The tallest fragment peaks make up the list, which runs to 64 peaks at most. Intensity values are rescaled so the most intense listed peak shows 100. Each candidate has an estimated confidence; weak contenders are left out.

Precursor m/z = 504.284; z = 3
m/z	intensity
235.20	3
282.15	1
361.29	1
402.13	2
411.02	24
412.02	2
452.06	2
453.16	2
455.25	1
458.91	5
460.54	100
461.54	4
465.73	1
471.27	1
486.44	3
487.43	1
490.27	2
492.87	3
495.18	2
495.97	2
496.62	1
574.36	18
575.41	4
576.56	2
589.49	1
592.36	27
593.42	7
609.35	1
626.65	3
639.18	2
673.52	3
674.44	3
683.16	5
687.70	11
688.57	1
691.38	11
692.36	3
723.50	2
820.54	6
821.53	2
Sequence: HPEIDVPNLHVIK
P(correct): 99%
Mods: none
Elemental formula: C69H111N19O19
Intensity explained: 77%
Bonds covered: 5 of 12
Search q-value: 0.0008
Precursor neutral mass: 1509.830 Da
Assignments:
235.20	3	b_2
282.15	1	unassigned
361.29	1	unassigned
402.13	2	unassigned
411.02	24	y_7++
412.02	2	unassigned
452.06	2	unassigned
453.16	2	unassigned
455.25	1	unassigned
458.91	5	unassigned
460.54	100	y_8++
461.54	4	unassigned
465.73	1	unassigned
471.27	1	unassigned
486.44	3	unassigned
487.43	1	unassigned
490.27	2	unassigned
492.87	3	unassigned
495.18	2	unassigned
495.97	2	unassigned
496.62	1	unassigned
574.36	18	y_10++ or b_5-H2O
575.41	4	unassigned
576.56	2	unassigned
589.49	1	unassigned
592.36	27	b_5
593.42	7	b_5 isotope
609.35	1	unassigned
626.65	3	unassigned
639.18	2	unassigned
673.52	3	unassigned
674.44	3	unassigned
683.16	5	unassigned
687.70	11	y_12++
688.57	1	unassigned
691.38	11	b_6
692.36	3	b_6 isotope
723.50	2	y_6
820.54	6	y_7
821.53	2	y_7 isotope

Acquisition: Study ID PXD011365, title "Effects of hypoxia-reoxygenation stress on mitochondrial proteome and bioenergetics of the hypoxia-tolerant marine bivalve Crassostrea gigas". The sample material stems from Magallana gigas. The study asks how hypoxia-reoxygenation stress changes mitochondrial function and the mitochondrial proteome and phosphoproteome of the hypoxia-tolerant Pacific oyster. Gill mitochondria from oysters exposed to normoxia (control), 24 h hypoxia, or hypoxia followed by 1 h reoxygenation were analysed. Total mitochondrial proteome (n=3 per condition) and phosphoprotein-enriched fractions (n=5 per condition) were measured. Sample conditions: material: gill mitochondria. Protease: trypsin. Fragmentation = CID. The fragment scans are low resolution (about ±0.5 m/z).